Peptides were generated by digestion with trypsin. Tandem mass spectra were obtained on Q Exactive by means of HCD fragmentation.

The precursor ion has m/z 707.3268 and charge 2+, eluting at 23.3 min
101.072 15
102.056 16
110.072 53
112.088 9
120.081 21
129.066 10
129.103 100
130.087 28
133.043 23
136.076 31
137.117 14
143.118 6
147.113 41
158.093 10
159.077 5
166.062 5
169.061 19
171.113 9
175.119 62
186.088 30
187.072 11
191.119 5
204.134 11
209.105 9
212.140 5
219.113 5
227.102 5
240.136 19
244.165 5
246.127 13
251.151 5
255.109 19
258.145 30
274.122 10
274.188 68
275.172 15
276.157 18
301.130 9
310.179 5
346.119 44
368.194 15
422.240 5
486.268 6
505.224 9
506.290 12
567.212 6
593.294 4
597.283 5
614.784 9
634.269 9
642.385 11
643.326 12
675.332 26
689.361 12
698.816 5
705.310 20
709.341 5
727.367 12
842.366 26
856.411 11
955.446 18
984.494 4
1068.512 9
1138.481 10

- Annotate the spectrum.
  imm Q	101.07
imm E	102.06
imm H	110.07
y1-18	129.10
y1-17	130.09
imm C(cam)	133.04
y1	147.11
a2	158.09
b2-17	169.06
b2	186.09
y2-18	258.15
y2	276.16
b3	346.12
y4	505.22
y10^2	614.78
y5	634.27
parent-17^2	698.82
y6	705.31
b6	709.34
y7	842.37
y8	955.45
y9	1068.51
b10	1138.48

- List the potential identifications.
  1) GQC(cam)IIHAENDEK (confident, 99%)